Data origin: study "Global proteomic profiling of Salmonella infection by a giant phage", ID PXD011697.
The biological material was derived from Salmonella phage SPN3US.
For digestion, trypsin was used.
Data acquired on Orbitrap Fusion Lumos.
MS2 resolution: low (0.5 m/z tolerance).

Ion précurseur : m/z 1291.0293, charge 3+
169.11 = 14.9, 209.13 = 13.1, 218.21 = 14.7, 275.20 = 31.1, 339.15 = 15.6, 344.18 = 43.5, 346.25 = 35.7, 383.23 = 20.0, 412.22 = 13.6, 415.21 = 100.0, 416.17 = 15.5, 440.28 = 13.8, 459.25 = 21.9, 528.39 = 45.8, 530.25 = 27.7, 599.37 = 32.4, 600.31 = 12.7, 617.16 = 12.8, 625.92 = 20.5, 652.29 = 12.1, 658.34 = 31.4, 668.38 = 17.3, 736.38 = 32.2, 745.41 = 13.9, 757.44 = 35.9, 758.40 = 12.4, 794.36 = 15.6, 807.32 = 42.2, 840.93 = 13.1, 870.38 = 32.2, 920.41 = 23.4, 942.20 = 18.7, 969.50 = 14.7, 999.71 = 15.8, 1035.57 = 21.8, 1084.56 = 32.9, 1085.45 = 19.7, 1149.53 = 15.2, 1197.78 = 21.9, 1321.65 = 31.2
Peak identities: 169.11 (a2); 218.21 (y2); 275.20 (y3); 344.18 (b3); 346.25 (y4); 415.21 (b4); 416.17 (b4 isotope); 459.25 (y5); 528.39 (b5); 530.25 (y6); 599.37 (b6); 600.31 (b6 isotope); 625.92 (b12^2); 658.34 (y7); 736.38 (b7); 745.41 (b15^2); 757.44 (y8); 758.40 (y8 isotope); 807.32 (b8); 840.93 (y16^2); 870.38 (y9); 920.41 (b9); 942.20 (y18^2); 969.50 (y10); 999.71 (y19^2); 1035.57 (b10); 1084.56 (y11); 1085.45 (y11 isotope); 1149.53 (b11); 1197.78 (y12); 1321.65 (b13)
Sequences that fit:
1. (+26.02)-LGFAIAHALDNTAPAVDGIDSDLQNKIDVIVQALAGAK [0.85]
2. something unlisted [0.15]
Modifications: an acetaldehyde adduct on the N-terminus | Theoretical neutral mass: 3870.0527 Da | Error: +3.4 ppm | Share of listed intensity explained: 86% | Observed mass: 3870.066 Da